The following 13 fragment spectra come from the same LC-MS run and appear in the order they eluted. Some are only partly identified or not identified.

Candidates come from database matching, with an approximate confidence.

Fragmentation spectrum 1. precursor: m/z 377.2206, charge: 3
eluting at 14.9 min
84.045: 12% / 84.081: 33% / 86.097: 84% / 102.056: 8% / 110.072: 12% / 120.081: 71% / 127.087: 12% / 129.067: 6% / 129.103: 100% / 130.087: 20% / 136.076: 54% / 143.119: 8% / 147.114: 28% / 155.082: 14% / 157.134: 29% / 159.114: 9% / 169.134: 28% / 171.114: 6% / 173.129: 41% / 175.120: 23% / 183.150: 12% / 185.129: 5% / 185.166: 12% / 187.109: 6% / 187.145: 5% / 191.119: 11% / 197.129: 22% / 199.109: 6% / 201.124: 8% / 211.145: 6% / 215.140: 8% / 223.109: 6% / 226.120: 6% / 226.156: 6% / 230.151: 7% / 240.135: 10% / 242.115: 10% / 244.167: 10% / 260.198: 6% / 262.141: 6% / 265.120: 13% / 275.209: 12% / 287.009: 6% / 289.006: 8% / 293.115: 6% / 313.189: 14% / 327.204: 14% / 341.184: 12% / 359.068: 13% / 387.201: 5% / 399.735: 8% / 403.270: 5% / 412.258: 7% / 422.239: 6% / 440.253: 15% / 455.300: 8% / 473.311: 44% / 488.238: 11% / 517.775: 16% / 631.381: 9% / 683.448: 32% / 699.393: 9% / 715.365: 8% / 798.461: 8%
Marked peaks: 147.114 is y1 +K; 699.393 is y7; 798.461 is y8 +V; 399.735 is y8^2; 129.103 is y1-H2O; 130.087 is y1-NH3; 187.109 is y2-NH3; 191.119 is a2; 84.081 is immonium K-NH3; 86.097 is immonium L/I; 120.081 is immonium F
Peptide matches:
1. FAIVGRPNAGK | 90%
Elemental formula: C51H84N16O13; Precursor error: -0.4 ppm; Precursor neutral mass: 1128.640 Da

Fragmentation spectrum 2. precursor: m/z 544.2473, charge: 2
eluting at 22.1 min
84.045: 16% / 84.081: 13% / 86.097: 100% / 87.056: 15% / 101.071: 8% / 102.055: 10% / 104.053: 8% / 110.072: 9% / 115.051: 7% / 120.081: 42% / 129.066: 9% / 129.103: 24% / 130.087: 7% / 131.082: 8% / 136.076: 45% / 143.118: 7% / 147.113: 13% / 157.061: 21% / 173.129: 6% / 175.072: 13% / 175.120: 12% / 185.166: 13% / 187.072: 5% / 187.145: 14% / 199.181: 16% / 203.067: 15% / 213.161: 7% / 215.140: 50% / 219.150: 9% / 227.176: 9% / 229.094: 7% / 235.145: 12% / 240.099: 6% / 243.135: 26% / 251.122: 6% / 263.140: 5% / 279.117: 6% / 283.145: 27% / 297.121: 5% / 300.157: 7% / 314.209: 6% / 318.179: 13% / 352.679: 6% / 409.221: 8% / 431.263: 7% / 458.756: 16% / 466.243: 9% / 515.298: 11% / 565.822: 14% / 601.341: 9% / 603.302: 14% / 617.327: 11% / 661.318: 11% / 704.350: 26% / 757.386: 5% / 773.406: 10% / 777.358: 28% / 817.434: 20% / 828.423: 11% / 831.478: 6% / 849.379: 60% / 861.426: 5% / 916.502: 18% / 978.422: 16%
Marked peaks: 175.120 is y1 +R; 617.327 is y5; 777.358 is y6 +C[+57.0215]; 300.157 is y5-H2O^2; 283.145 is a2; 84.045 is immonium E-H2O; 86.097 is immonium L/I; 102.055 is immonium E; 120.081 is immonium F; 136.076 is immonium Y
Peptide matches:
1. FYC[+57.0215]EEIAR | 70%
Precursor neutral mass: 1086.480 Da

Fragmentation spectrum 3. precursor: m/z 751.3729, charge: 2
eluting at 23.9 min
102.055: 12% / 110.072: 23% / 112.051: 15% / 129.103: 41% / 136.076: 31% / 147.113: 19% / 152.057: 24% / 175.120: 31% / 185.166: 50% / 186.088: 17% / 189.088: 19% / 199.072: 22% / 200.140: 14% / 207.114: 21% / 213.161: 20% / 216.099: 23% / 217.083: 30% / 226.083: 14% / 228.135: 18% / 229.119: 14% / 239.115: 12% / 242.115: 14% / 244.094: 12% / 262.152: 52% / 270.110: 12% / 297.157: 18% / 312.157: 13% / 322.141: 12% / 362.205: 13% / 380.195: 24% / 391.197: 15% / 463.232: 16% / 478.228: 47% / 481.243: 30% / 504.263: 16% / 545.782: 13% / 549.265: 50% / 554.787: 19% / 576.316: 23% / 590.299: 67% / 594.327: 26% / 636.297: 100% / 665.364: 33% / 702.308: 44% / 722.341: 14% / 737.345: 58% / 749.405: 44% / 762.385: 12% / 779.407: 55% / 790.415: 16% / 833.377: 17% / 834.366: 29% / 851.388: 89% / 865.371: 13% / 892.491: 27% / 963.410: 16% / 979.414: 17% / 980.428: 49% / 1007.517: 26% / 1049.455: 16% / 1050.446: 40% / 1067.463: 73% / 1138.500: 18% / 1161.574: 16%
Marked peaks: 147.113 is y1 +K; 186.088 is b2 +QG; 129.103 is y1-H2O; 226.083 is b3-NH3; 102.055 is immonium E
Peptide matches:
1. QGGVESQAAWQNVK | 60%
Precursor neutral mass: 1500.731 Da
Another precursor seems to contribute: AYSMANYPEEGDR (2+), giving 175.120 is y1; 322.141 is b3; 702.308 is y6; 865.371 is y7; 979.414 is y8; 1050.446 is y9

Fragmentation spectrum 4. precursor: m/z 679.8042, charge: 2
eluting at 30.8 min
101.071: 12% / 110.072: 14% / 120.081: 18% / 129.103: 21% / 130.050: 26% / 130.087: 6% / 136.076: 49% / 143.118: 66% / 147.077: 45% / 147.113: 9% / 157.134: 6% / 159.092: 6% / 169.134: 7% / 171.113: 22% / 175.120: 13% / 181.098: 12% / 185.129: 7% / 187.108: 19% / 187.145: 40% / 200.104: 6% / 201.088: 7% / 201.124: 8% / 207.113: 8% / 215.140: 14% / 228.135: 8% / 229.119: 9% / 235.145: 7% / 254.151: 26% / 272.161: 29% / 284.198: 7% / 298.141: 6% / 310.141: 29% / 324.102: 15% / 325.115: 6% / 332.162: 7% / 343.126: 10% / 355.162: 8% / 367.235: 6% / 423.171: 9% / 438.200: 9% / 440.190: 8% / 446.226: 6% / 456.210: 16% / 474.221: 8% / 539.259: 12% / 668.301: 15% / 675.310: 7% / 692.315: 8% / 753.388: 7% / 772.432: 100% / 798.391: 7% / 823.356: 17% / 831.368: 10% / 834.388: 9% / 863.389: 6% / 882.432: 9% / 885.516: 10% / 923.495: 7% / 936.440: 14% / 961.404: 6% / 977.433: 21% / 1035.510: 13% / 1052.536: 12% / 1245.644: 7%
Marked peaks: 175.120 is y1 +R; 692.315 is y7; 823.356 is y8 +M; 936.440 is y9 +I; 1035.510 is y10 +V; 324.102 is b2 +YC[+57.0215]; 423.171 is b3 +V; 136.076 is immonium Y
Peptide matches:
1. YC[+57.0215]VIMC[+57.0215]GGVGSR | 90%
Elemental formula: C55H91N17O17S3; Precursor error: -0.2 ppm; Precursor neutral mass: 1357.594 Da

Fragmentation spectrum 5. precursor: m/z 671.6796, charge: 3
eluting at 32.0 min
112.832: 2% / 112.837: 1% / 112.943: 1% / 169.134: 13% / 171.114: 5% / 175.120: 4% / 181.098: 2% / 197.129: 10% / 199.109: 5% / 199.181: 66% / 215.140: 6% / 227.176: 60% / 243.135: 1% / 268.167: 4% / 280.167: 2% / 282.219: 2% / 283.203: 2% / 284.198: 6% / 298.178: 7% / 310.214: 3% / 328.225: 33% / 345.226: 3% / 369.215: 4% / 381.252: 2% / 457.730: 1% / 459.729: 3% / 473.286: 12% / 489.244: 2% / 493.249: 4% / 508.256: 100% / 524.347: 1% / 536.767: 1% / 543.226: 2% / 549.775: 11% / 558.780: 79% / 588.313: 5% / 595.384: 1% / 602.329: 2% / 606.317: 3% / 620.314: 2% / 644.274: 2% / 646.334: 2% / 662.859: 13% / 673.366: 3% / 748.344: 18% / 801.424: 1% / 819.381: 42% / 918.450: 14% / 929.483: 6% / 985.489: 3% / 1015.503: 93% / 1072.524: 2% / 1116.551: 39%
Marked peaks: 175.120 is y1 +R; 489.244 is y4 +DQA; 602.329 is y5 +L; 673.366 is y6 +A; 801.424 is y7 +Q; 929.483 is y9 +GA; 646.334 is b6; 457.730 is b9^2 +PGN; 985.489 is b10 +A; 493.249 is b10^2
Peptide matches:
1. SRPFSAPGNAVGAQALDQAR | 90%
Elemental formula: C85H137N29O28; Precursor error: -0.9 ppm; Precursor neutral mass: 2012.017 Da
Another precursor seems to contribute: LITPVAC[+57.0215]DQGLR (2+), giving 227.176 is b2; 328.225 is b3; 345.226 is y3; 473.286 is y4; 524.347 is b5; 588.313 is y5; 595.384 is b6; 748.344 is y6; 819.381 is y7; 918.450 is y8; 1015.503 is y9; 1116.551 is y10

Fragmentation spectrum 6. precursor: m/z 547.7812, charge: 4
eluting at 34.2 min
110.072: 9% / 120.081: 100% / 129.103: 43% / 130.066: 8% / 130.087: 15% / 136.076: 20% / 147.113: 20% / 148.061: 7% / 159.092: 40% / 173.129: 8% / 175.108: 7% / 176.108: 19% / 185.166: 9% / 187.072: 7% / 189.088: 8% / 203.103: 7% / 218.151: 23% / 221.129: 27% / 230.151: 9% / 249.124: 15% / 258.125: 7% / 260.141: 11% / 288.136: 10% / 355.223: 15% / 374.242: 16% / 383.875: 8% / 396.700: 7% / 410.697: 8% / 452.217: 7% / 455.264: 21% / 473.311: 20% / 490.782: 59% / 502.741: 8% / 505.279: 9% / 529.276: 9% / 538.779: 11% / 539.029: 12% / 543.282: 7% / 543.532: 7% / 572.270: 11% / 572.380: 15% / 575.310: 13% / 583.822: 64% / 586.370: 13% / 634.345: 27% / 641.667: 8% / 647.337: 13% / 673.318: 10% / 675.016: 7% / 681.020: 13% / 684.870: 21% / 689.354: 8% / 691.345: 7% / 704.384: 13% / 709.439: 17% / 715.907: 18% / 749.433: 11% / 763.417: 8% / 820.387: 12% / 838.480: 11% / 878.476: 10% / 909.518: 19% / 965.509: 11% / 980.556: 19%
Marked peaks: 147.113 is y1 +K; 218.151 is y2 +A; 374.242 is y4 +GV; 473.311 is y5 +V; 572.380 is y6 +V; 709.439 is y7 +H; 355.223 is y7^2; 838.480 is y8 +E; 909.518 is y9 +A; 455.264 is y9^2; 980.556 is y10 +A; 490.782 is y10^2; 583.822 is y11^2 +W; 634.345 is y12^2 +T; 684.870 is y13^2 +T; 647.337 is y18^3; 681.020 is y19^3 +T; 249.124 is b2 +FT; 505.279 is b4 +KQ; 691.345 is b6 +EG; 820.387 is b7 +E; 410.697 is b7^2; 129.103 is y1-H2O; 130.087 is y1-NH3; 575.310 is y11-NH3^2; 452.217 is b8-H2O^2; 502.741 is b9-H2O^2; 221.129 is a2; 543.282 is prec-H2O^4; 543.532 is prec-NH3^4; 175.108 is TT-CO internal; 187.072 is EG internal; 203.103 is TT internal; 230.151 is TK internal; 258.125 is WA internal; 260.141 is TW-CO internal; 288.136 is TW internal; 110.072 is immonium H; 120.081 is immonium F; 159.092 is immonium W
Peptide matches:
1. FTKQEGETTWAAEHVVGVAK | 99%
Elemental formula: C98H150N26O31; Precursor error: -0.2 ppm; Precursor neutral mass: 2187.096 Da

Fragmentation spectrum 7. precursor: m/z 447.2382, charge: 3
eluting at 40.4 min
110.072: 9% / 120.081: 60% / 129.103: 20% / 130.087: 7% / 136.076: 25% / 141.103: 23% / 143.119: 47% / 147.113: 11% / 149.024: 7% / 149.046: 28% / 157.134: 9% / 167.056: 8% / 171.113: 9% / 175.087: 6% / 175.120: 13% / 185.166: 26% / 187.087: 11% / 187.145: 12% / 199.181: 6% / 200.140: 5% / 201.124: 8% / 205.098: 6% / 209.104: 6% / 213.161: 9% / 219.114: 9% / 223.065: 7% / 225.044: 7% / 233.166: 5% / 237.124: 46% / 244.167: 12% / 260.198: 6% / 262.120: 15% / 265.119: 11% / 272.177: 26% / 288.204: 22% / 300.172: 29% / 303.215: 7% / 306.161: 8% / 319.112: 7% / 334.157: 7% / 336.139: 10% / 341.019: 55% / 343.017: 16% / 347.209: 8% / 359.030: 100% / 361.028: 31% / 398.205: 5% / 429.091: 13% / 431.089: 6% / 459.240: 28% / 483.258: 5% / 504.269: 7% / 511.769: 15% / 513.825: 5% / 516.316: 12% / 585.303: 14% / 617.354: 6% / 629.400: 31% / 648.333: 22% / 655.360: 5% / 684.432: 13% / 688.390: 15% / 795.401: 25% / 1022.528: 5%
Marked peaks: 175.120 is y1 +R; 303.215 is y2 +K; 648.333 is y5 +SEE; 795.401 is y6 +F; 398.205 is y6^2; 483.258 is y8^2 +GL; 1022.528 is y9 +G; 511.769 is y9^2; 585.303 is y10^2 +F; 171.113 is b2 +AV; 300.172 is b3-H2O; 143.119 is a2; 262.120 is FGG internal; 120.081 is immonium F
Peptide matches:
1. AVFGGLFSEEKR | 99%
Elemental formula: C61H94N16O18; Precursor error: -0.3 ppm; Precursor neutral mass: 1338.693 Da

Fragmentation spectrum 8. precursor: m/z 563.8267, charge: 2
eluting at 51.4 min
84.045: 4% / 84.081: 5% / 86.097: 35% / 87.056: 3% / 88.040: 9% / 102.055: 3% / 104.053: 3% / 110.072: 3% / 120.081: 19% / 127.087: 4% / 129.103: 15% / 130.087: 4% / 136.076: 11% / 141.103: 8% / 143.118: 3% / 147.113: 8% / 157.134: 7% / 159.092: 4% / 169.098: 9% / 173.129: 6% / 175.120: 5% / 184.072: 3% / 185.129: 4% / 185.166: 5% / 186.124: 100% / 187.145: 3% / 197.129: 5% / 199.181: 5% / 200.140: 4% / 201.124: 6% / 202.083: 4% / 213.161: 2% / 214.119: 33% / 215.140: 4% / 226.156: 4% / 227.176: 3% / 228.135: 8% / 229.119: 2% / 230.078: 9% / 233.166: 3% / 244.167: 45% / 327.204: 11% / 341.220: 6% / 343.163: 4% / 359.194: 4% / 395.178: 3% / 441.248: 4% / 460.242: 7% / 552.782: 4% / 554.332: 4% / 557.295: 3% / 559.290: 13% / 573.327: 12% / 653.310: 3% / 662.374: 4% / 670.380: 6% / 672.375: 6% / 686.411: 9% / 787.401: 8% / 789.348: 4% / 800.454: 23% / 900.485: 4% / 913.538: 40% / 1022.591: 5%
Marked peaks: 147.113 is y1 +K; 244.167 is y2 +P; 359.194 is y3 +D; 460.242 is y4 +T; 573.327 is y5 +L; 686.411 is y6 +I; 800.454 is y7 +N; 913.538 is y8 +L; 214.119 is b2 +NV; 327.204 is b3 +L; 441.248 is b4 +N; 554.332 is b5 +I; 129.103 is y1-H2O; 130.087 is y1-NH3; 226.156 is y2-H2O; 87.056 is a1; 186.124 is a2; 185.166 is VL-CO internal; 187.145 is LT-CO internal; 197.129 is LT-H2O internal; 199.181 is IL-CO internal; 200.140 is LN-CO internal; 213.161 is VL internal; 215.140 is LT internal; 227.176 is IL internal; 228.135 is LN internal; 341.220 is LNI internal; 84.081 is immonium K-NH3; 86.097 is immonium L/I; 88.040 is immonium D
Peptide matches:
1. NVLNILTDPK | 99%
Elemental formula: C50H87N13O16; Precursor error: -0.5 ppm; Precursor neutral mass: 1125.639 Da

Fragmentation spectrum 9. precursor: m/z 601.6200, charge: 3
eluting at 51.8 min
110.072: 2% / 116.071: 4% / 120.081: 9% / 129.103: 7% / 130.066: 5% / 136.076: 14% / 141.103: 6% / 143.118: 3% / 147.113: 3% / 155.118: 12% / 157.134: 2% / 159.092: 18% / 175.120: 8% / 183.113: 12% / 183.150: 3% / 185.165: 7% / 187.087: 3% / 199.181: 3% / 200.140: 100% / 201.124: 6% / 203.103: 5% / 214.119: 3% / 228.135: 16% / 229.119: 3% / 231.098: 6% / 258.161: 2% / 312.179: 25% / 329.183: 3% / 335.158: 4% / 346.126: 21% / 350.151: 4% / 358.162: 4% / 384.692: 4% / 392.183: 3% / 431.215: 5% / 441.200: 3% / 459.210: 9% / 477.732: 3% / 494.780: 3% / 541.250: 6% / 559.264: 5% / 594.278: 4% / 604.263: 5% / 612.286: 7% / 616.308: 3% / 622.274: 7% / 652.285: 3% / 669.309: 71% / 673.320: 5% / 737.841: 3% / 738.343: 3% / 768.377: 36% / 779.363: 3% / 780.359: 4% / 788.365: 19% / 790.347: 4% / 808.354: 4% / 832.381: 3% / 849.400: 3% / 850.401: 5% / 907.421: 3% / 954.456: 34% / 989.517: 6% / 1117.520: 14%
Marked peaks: 175.120 is y1 +R; 312.179 is y2 +H; 541.250 is y4 +ND; 612.286 is y5 +A; 669.309 is y6 +G; 335.158 is y6^2; 768.377 is y7 +V; 384.692 is y7^2; 954.456 is y8 +W; 477.732 is y8^2; 1117.520 is y9 +Y; 559.264 is y9^2; 673.320 is y11^2 +DL; 737.841 is y12^2 +E; 788.365 is y13^2 +T; 228.135 is b2 +NI; 329.183 is b3 +T; 849.400 is b7; 594.278 is y5-H2O; 652.285 is y6-NH3; 779.363 is y13-H2O^2; 441.200 is b4-NH3; 832.381 is b7-NH3; 200.140 is a2; 201.124 is DL-CO internal; 203.103 is TE-CO internal; 229.119 is DL internal; 231.098 is TE internal; 346.126 is TED internal; 350.151 is YW internal; 358.162 is EDL internal; 392.183 is DLY internal; 459.210 is ITED internal; 110.072 is immonium H; 136.076 is immonium Y; 159.092 is immonium W; 738.343 is y12^2+i
Peptide matches:
1. NITEDLYWVGANDHR | 99%
Elemental formula: C79H115N23O26; Precursor error: -0.1 ppm; Precursor neutral mass: 1801.838 Da

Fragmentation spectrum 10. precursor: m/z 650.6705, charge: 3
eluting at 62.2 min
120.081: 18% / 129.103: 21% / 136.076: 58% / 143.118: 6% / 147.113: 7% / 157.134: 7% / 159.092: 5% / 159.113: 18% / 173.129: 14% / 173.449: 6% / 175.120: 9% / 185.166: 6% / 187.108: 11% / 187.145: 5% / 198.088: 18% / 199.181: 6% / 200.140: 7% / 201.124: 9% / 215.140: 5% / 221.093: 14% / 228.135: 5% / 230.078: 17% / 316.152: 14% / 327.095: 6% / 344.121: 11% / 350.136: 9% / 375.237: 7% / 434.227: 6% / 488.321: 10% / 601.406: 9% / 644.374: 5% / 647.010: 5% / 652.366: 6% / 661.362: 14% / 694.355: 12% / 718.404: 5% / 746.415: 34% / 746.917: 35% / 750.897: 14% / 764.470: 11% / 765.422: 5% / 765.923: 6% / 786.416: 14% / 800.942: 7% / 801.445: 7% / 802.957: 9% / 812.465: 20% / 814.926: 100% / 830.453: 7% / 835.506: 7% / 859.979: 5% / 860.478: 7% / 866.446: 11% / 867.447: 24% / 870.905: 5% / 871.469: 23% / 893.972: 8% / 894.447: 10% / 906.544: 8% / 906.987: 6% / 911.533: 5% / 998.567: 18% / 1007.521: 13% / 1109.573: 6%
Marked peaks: 147.113 is y1 +K; 812.465 is y8; 911.533 is y9 +V; 998.567 is y10 +S; 765.422 is y15^2; 800.942 is y16^2 +A; 893.972 is y18^2 +GE; 221.093 is b2 +YG; 350.136 is b3 +E; 129.103 is y1-H2O; 228.135 is AGV internal; 120.081 is immonium F; 136.076 is immonium Y; 765.923 is y15^2+i; 801.445 is y16^2+i
Peptide matches:
1. YGEAGVDFISVGALTHSVK | 90%
Elemental formula: C88H136N22O28; Precursor error: +0.1 ppm; Precursor neutral mass: 1948.990 Da

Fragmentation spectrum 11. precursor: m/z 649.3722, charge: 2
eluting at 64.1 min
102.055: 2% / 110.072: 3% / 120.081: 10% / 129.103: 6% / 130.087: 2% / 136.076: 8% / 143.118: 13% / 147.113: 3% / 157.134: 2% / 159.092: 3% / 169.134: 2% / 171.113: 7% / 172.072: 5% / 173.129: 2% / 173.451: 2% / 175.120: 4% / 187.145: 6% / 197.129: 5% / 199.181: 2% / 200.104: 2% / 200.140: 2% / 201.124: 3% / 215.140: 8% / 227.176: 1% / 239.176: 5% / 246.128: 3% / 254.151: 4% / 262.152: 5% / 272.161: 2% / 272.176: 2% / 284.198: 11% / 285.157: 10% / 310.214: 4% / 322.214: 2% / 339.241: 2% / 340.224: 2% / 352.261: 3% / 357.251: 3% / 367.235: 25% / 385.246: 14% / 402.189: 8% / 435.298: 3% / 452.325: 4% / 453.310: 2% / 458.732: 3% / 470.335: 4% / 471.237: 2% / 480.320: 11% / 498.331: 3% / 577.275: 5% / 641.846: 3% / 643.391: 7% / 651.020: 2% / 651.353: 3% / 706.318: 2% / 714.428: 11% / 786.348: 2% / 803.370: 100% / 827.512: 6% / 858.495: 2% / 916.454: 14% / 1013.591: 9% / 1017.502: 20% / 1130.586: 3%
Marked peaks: 175.120 is y1 +R; 643.391 is y7; 714.428 is y8 +A; 827.512 is y9 +L; 1013.591 is y10 +W; 172.072 is b2 +NG; 285.157 is b3 +I; 471.237 is b4 +W; 159.092 is immonium W
Peptide matches:
1. NGIWLAGGGALLR | 90%
Elemental formula: C59H96N18O15; Precursor error: -0.3 ppm; Precursor neutral mass: 1296.730 Da

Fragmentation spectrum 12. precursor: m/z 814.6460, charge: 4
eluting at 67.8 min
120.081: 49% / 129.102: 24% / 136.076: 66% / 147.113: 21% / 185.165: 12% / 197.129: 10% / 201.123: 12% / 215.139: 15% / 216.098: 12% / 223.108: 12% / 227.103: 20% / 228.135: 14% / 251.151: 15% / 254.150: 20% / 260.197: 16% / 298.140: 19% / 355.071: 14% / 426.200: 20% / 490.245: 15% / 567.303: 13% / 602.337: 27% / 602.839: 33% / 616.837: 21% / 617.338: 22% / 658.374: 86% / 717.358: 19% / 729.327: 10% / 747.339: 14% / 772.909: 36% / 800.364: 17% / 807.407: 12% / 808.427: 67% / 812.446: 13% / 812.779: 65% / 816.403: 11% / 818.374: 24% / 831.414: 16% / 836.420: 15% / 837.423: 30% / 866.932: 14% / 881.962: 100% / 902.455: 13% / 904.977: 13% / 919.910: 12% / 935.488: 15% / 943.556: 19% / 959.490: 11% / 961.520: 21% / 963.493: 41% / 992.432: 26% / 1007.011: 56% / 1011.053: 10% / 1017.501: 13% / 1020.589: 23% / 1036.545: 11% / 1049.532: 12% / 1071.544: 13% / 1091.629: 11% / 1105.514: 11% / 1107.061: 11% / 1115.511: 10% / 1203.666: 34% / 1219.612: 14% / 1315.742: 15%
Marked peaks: 147.113 is y1 +K; 260.197 is y2 +I; 943.556 is y8; 1315.742 is y11 +PQF; 658.374 is y11^2; 772.909 is y13^2 +ND; 808.427 is y14^2 +A; 881.962 is y15^2 +F; 963.493 is y16^2 +Y; 1007.011 is y17^2 +S; 1219.612 is y21^2; 747.339 is b7; 818.374 is b8 +A; 1115.511 is b11 +PEA; 129.102 is y1-H2O; 254.150 is b3-H2O; 729.327 is b7-H2O; 800.364 is b8-H2O; 197.129 is TL-H2O internal; 201.123 is LS internal; 215.139 is TL internal; 216.098 is SQ internal; 227.103 is PE internal; 298.140 is EAP internal; 426.200 is PEAQ internal; 120.081 is immonium F; 136.076 is immonium Y
Peptide matches:
1. GTLSQMEAPEAQSYFANDPQFPSRLETIK | 90%
Elemental formula: C143H219N37O48S; Precursor error: -0.2 ppm; Precursor neutral mass: 3254.555 Da

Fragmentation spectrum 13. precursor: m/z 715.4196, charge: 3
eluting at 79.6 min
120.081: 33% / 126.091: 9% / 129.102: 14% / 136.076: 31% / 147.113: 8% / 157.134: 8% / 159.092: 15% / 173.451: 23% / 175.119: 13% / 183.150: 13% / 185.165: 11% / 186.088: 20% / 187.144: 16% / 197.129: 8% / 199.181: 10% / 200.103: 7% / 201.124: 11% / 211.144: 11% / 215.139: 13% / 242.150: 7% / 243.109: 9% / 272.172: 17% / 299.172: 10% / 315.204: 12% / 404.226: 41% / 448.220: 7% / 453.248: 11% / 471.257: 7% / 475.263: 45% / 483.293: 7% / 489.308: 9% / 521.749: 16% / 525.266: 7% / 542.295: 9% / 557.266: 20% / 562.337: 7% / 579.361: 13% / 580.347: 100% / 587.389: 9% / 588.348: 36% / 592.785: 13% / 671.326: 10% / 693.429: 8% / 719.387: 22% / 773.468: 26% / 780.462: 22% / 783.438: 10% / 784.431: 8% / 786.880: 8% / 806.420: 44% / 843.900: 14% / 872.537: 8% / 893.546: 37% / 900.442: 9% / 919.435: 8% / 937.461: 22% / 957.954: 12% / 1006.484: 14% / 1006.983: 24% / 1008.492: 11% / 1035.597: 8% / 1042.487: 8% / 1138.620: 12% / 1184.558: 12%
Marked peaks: 147.113 is y1 +K; 315.204 is y3 +PA; 483.293 is y5 +PA; 242.150 is y5^2; 580.347 is y6 +P; 693.429 is y7 +I; 780.462 is y8 +S; 893.546 is y9 +L; 186.088 is b2 +AN; 299.172 is b3 +L; 471.257 is b5 +TA; 542.295 is b6 +A; 783.438 is b8 +QI; 1138.620 is b11 +INQ; 129.102 is y1-H2O; 201.124 is y2-NH3; 453.248 is b5-H2O; 525.266 is b6-NH3
Peptide matches:
1. ANLTAAQIINQILSIPPAPAK | 99%
Elemental formula: C97H166N26O28; Precursor error: +0.2 ppm; Precursor neutral mass: 2143.237 Da

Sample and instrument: The sample: organism: mouse cecal microbiota; treatment: 100% U-13C glucose labelling; medium: deoxygenated M9 medium with 0.3 g/L sodium thioglycolate; setting: anaerobic incubation. Peptides were generated by digestion with trypsin. MS2 spectra: HCD, acquired on Orbitrap Fusion Lumos.